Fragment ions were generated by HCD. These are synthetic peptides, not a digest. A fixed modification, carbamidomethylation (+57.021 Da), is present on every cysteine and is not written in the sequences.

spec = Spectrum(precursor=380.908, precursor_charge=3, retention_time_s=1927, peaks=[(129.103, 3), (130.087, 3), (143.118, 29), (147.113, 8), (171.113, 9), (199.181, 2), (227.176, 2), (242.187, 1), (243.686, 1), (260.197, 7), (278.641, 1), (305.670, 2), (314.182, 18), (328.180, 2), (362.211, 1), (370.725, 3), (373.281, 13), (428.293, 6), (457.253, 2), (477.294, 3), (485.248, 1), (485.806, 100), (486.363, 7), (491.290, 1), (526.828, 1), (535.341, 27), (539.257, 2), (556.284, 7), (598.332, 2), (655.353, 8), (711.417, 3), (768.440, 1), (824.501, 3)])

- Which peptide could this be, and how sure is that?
  AVDRNVLLLK
Estimated probability: 99%
Alternative assignments: none close

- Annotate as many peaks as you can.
  y1-H2O 129.103, y1-NH3 130.087, a2 143.118, y1 147.113, b2 171.113, int. LL-CO 199.181, int. LL 227.176, y2-H2O 242.187, y4²⁺ 243.686, y2 260.197, b6²⁺ 328.180, y3 373.281, y7²⁺ 428.293, y8-NH3²⁺ 477.294, int. VDRN 485.248, y8²⁺ 485.806, y4 486.363, y9-NH3²⁺ 526.828, y9²⁺ 535.341, b5-NH3 539.257, b5 556.284, b6 655.353, b7 768.440

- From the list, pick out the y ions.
  y1, y2, y3, y4, y7, y8 and y9.

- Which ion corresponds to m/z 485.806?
  The signal at m/z 485.806 is annotated y8²⁺: the last 8 residues (DRNVLLLK), charge 2+.